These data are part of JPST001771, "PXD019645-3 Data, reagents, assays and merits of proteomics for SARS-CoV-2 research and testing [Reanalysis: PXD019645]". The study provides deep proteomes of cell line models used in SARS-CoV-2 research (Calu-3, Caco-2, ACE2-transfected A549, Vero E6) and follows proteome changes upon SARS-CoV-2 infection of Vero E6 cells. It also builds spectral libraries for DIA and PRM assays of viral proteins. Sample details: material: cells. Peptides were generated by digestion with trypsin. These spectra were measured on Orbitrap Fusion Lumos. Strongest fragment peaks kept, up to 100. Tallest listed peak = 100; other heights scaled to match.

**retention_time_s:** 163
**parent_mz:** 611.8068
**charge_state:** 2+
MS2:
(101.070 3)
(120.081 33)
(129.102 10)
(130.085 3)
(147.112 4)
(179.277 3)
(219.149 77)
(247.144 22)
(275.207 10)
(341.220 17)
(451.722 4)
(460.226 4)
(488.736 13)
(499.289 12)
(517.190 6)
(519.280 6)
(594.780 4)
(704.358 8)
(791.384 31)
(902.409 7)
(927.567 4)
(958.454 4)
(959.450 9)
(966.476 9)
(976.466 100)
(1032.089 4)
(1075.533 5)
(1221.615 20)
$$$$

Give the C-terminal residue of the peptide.
Lysine [K].

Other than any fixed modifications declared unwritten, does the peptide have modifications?
The answer is no.

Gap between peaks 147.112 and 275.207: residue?
With a residue mass of 128.095, lysine (K) matches the gap of 128.095.

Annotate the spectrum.
m/z 147.112: y1+ +K
m/z 275.207: y2+ +K
m/z 519.280: y4+ +ED
m/z 704.358: y6+ +GQ
m/z 791.384: y7+ +S
m/z 460.226: y8++ +Q
m/z 976.466: y9+ +G
m/z 488.736: y9++
m/z 1075.533: y10+ +V
m/z 247.144: b2+ +FV
m/z 129.102: y1-H2O+
m/z 130.085: y1-NH3+
m/z 902.409: y8-NH3+
m/z 958.454: y9-H2O+
m/z 959.450: y9-NH3+
m/z 219.149: a2+
m/z 101.070: immonium Q
m/z 120.081: immonium F

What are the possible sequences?
FVGQSGQEDKK
Posterior probability: 99%